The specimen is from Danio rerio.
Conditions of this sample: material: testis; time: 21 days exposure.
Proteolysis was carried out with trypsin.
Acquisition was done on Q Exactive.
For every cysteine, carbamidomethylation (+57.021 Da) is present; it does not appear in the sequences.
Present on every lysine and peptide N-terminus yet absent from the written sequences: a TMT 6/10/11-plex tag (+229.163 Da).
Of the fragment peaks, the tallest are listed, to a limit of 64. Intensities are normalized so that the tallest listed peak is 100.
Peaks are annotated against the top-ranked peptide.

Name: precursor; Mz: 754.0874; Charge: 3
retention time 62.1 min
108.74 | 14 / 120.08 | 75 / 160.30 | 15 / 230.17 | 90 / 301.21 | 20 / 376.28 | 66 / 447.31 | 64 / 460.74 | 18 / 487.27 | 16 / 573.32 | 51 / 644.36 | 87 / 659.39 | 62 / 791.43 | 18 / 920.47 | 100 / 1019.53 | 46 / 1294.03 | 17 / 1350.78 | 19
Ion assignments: 376.28 [y(1)], 447.31 [y(2)], 659.39 [y(4)], 301.21 [b(1)], 573.32 [b(4)], 644.36 [b(5)], 791.43 [b(6)], 920.47 [b(7)], 1019.53 [b(8)], 120.08 [imm. F], 230.17 [tag ion]
Proposed sequence: ASGQAFEVILSPTAPDAK
Match confidence: very high, 99%
Chemical formula: C96[13C]8H168N22[15N]2O31; Mass error: -5.0 ppm; Intensity explained: 87%; Cleavages seen: 9 of 17; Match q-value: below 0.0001; Protein match: Stathmin (stmn1b, Q568Q7); Residues: 17-34; Measured neutral mass: 2259.240 Da; Stretches of unproven order: S2-Q4, I9-A14, P15-D16